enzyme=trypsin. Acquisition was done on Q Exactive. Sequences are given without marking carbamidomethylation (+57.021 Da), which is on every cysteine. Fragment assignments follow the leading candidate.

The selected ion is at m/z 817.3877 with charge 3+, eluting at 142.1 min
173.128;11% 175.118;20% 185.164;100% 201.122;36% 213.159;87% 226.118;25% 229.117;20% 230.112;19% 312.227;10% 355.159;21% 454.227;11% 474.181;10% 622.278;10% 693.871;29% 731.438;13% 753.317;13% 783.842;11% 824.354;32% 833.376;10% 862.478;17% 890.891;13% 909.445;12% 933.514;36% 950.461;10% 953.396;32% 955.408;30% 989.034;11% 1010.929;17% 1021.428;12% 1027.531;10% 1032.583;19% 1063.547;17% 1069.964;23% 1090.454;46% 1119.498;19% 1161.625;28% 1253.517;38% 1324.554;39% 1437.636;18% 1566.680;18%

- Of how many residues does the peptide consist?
  Number of residues: 21.

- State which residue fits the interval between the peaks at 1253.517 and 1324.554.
  Peak-to-peak difference 71.037; matches alanine (A), residue mass 71.037.

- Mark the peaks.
  175.12  y1 +R
622.28  y5
753.32  y6 +M
824.35  y7 +A
953.40  y8 +E
1090.45  y9 +H
1253.52  y10 +Y
1324.55  y11 +A
1437.64  y12 +L
1566.68  y13 +E
783.84  y13 2+
833.38  y14 2+ +V
890.89  y15 2+ +D
955.41  y16 2+ +E
1069.96  y18 2+ +TQ
1119.50  y19 2+ +V
213.16  b2 +LV
312.23  b3 +V
1010.93  y17-NH3 2+
185.16  a2
173.13  int VT-CO
201.12  int VT
229.12  int VE
230.11  int TQ
474.18  int TQED

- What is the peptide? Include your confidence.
  LVVTQEDVELAYHEAMMNMAR
Confidence in the match: near certain, 99%